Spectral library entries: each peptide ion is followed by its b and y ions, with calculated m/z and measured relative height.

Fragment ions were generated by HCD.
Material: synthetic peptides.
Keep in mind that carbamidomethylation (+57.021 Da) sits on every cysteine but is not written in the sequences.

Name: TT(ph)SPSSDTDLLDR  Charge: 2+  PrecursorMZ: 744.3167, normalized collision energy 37
175.119	46	y1
283.069	11	b2
290.146	10	y2
403.230	14	y3
516.314	51	y4
559.770	31	y10++
631.341	15	y5
732.389	49	y6
847.416	30	y7
934.448	63	y8
1021.480	100	y9
1118.532	82	y10
1205.564	9	y11

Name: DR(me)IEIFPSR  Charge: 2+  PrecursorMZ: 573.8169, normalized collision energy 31
175.119	14	y1
286.151	3	b2
359.204	5	y3
506.272	6	y4
516.303	100	y8++
528.278	8	b4
619.356	12	y5
641.362	6	b5
748.399	11	y6
788.430	19	b6
861.483	17	y7
972.515	9	b8

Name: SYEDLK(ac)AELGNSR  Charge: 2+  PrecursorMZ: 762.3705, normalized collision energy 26
175.119	3	y1
251.103	25	b2
262.151	8	y2
376.194	7	y3
380.145	8	b3
433.215	41	y4
458.746	3	y8++
495.172	21	b4
515.288	4	y9++
546.299	31	y5
608.256	15	b5
637.323	7	y11++
675.342	43	y6
718.854	2	y12++
746.379	100	y7
778.362	14	b6
849.399	7	b7
916.485	66	y8
978.441	6	b8
1029.569	15	y9
1091.526	4	b9
1144.596	29	y10
1148.547	1	b10
1273.638	16	y11

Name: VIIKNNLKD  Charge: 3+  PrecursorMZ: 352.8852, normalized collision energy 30
134.045	10	y1
213.160	15	b2
262.140	42	y2
366.206	44	y6++
375.224	13	y3
422.748	42	y7++
479.290	11	y8++
489.267	13	y4
603.310	60	y5
731.405	100	y6
844.489	17	y7

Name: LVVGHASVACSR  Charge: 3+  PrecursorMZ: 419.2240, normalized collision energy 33
175.119	9	y1
213.160	16	b2
262.151	6	y2
422.182	13	y3
444.211	48	y8++
472.722	27	y9++
493.219	35	y4
522.256	18	y10++
571.790	6	y11++
592.287	20	y5
664.378	2	b7
679.319	90	y6
750.356	100	y7
887.415	4	y8
944.437	11	y9

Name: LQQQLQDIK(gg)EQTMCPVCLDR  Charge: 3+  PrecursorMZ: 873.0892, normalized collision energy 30
175.119	18	y1
242.150	41	b2
290.146	6	y2
370.208	22	b3
380.195	7	y6++
403.230	8	y3
460.210	6	y7++
498.267	14	b4
563.261	23	y4
611.351	12	b5
662.329	9	y5
759.382	100	y6
825.873	11	y12++
854.437	9	b7
882.416	4	y13++
919.412	67	y7
967.521	6	b8
1003.958	7	y15++
1050.453	42	y8
1060.500	8	y16++
1151.501	36	y9
1188.559	8	y18++
1279.559	20	y10
1408.602	20	y11
1650.740	6	y12